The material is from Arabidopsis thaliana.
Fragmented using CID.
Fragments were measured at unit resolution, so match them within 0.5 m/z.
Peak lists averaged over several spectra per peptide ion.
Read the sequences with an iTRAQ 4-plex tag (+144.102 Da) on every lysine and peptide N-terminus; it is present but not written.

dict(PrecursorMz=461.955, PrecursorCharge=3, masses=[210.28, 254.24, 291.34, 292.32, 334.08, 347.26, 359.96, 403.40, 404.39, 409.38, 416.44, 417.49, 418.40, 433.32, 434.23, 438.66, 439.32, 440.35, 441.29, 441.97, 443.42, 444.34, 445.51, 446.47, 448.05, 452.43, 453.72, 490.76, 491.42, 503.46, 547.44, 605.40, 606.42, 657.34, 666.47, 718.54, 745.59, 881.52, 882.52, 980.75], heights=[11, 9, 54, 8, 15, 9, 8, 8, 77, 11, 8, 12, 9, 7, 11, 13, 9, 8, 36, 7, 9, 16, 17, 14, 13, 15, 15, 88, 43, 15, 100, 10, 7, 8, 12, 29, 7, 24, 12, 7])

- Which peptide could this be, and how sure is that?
  1. FEAIIYVLK | 0.99

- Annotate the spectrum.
  291.34 [y1] | 404.39 [y2] | 503.46 [y3] | 666.47 [y4] | 334.08 [y4^2+] | 605.40 [b4] | 718.54 [b5] | 359.96 [b5^2+] | 881.52 [b6] | 441.29 [b6^2+] | 980.75 [b7] | 490.76 [b7^2+] | 403.40 [b2-H2O] | 882.52 [b6 13C]